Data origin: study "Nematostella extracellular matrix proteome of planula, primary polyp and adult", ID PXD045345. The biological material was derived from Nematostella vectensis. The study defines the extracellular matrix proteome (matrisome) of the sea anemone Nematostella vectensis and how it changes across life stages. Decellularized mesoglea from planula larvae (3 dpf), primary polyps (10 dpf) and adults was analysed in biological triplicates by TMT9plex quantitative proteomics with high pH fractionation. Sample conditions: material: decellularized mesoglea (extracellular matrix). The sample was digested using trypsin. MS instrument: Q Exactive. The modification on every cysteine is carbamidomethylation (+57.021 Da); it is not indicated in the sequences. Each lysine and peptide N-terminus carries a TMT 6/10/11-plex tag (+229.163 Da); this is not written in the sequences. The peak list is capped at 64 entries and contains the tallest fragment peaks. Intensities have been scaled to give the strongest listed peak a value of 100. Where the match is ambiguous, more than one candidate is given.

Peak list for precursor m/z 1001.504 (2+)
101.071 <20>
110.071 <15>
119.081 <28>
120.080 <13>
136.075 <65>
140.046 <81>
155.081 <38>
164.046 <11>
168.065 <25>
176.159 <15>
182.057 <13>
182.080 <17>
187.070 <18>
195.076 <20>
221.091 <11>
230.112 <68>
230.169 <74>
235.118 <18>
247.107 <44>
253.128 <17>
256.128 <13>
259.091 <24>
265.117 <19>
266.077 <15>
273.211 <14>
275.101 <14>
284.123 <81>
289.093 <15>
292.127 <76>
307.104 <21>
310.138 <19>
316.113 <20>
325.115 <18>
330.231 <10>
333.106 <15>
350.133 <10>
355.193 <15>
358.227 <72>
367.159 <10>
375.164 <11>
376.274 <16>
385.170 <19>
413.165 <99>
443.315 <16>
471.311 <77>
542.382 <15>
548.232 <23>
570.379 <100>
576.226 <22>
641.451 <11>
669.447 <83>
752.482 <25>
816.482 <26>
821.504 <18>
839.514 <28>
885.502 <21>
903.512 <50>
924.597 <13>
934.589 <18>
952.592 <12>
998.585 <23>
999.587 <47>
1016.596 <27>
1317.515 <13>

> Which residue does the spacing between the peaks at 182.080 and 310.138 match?
The residue mass of glutamine (Q) is 128.059, which matches the gap of 128.058.

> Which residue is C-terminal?
Tyrosine (Y).

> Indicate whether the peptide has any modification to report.
Yes, the following: oxidation on M5.

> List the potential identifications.
- QIVVM(ox)SLPGEEYTQY - secure

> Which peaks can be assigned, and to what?
ion	m/z
y1+	182.080
y2+	310.138
b1+	358.227
b2+	471.311
b3+	570.379
b4+	669.447
b5+	816.482
b6+	903.512
b7+	1016.596
y2-H2O+	292.127
b5-CH4SO+	752.482
b6-CH4SO+	839.514
b6-H2O+	885.502
b7-CH4SO+	952.592
b7-H2O+	998.585
a1+	330.231
a2+	443.315
a3+	542.382
a4+	641.451
internal-PGE	284.123
internal-GEE	316.113
internal-PGEE	413.165
internal-PGEEY	576.226
Q immonium	101.071
Y immonium	136.075
cleaved tag	230.169